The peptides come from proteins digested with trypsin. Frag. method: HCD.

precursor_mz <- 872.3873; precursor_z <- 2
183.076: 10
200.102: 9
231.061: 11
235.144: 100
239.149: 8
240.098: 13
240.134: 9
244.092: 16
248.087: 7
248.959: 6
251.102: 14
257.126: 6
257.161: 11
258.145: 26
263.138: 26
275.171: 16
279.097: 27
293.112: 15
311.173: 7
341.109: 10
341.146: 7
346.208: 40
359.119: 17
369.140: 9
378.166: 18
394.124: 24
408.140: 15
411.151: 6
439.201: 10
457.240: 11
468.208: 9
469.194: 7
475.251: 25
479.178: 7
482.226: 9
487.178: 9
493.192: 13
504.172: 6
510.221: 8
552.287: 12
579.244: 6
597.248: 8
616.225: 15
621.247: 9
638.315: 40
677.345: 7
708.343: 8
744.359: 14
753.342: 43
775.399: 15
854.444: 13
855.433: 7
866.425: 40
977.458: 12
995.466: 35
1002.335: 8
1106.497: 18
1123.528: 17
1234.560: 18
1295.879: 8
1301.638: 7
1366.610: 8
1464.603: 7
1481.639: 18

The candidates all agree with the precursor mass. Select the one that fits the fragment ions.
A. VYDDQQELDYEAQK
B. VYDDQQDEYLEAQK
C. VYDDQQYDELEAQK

The answer is A.

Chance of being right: 0.99
Peak annotations: a2 235.14, y6 753.34, y5 638.32, y7 866.43, y3 346.21, y8 995.47, internal-YD 279.10, b2 263.14, y2-NH3 258.15, y4 475.25, internal-YDD 394.12, b3 378.17, y9-NH3 1106.50, y12 1481.64, y10-NH3 1234.56, y9 1123.53, internal-DDQ 359.12, internal-DQ 244.09, y2 275.17, internal-YE 293.11, internal-DYE 408.14, internal-YD-CO 251.10, b4 493.19, y8-H2O 977.46, internal-DD 231.06, y4-H2O 457.24, y2-H2O 257.16, internal-AQ 200.10, b5 621.25, internal-DDQQ 487.18, y11 1366.61, internal-DYEA 479.18, y12-NH3 1464.60, internal-QQ 257.13